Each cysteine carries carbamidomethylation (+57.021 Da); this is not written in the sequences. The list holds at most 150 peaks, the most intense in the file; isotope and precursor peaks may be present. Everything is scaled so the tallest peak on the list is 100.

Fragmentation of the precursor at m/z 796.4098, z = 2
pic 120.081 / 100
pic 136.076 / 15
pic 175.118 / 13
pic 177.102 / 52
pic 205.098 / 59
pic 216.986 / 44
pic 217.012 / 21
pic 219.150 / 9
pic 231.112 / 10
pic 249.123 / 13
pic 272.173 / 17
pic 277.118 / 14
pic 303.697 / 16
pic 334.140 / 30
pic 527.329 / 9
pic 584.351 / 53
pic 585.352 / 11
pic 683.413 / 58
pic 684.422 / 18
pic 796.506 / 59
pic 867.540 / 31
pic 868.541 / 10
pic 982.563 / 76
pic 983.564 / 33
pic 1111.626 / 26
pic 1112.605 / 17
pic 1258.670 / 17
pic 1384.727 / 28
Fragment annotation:
120.081: Imm-F
982.563: y10
205.098: b2
683.413: y7
584.351: y6
177.102: a2
983.564: y10 iso1
867.540: y9
334.140: b3
1111.626: y11
684.422: y7 iso1
272.173: y2
1258.670: y12
277.118: internal-FE
249.123: internal-FE-CO
175.118: y1
585.352: y6 iso1
868.541: y9 iso1
527.329: y5
Interpretation: GFEFEN[Deamidated]AIVGGVVPR
Reliability: high
Formula: C73H110N18O22 | Theoretical neutral mass: 1590.8042 Da | Bond coverage: 10 of 14 | Observed mass: 1590.805 Da

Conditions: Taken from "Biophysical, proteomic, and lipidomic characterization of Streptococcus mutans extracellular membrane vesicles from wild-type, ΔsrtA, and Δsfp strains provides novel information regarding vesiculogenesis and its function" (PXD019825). Organism of origin: Streptococcus mutans serotype C. Sample conditions: material: cytoplasmic membrane; medium: Terleckyj defined medium; genotype: sfp deletion. Proteolysis was carried out with trypsin. The experiment used Q Exactive HF as its mass spectrometer.